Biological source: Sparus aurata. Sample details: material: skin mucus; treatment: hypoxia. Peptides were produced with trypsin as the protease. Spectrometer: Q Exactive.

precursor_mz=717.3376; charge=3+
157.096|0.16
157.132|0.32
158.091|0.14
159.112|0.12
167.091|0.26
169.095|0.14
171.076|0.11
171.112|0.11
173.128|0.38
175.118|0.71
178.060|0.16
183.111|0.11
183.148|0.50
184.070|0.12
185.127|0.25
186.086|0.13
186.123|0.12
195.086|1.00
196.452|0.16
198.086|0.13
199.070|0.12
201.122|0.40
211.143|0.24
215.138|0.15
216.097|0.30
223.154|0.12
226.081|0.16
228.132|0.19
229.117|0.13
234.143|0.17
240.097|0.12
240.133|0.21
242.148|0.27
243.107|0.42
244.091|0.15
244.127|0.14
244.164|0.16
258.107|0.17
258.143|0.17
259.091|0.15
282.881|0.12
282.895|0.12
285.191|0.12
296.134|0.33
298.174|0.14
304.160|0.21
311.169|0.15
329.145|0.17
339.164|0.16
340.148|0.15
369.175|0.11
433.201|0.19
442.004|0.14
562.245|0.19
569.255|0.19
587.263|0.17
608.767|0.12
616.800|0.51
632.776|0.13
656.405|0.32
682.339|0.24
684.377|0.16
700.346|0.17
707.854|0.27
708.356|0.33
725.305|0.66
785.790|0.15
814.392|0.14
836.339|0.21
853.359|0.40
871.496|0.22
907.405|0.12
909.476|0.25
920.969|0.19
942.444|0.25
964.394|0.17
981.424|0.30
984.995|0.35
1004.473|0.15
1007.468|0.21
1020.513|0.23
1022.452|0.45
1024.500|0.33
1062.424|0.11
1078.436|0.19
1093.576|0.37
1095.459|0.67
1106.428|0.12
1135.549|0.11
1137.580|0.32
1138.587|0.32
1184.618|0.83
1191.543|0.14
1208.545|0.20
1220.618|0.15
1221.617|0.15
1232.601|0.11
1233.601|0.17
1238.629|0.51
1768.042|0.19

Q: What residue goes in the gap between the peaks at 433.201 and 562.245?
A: Gap of 129.044 observed, consistent with residue mass 129.043 for glutamate (E).

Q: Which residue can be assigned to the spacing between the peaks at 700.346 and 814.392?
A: Gap of 114.046 observed, consistent with residue mass 114.043 for asparagine (N).

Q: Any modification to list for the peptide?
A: None.

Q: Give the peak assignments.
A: 175.118 (y1 +R), 304.160 (y2 +E), 433.201 (y3 +E), 562.245 (y4 +E), 725.305 (y5 +Y), 853.359 (y6 +Q), 981.424 (y7 +Q), 1095.459 (y8 +N), 1208.545 (y9 +L), 258.143 (b2 +EK), 587.263 (b5 +EEA), 700.346 (b6 +I), 814.392 (b7 +N), 942.444 (b8 +Q), 158.091 (y1-17), 836.339 (y6-17), 964.394 (y7-17), 1078.436 (y8-17), 240.133 (b2-18), 369.175 (b3-18), 569.255 (b5-18), 682.339 (b6-18)

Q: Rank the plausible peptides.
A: EKEEAINQLNQQYEEER
Assignment confidence: 99%

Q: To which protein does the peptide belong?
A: Golgin A4 (GOLGA4, A0A671YR02), residues 1327 to 1343.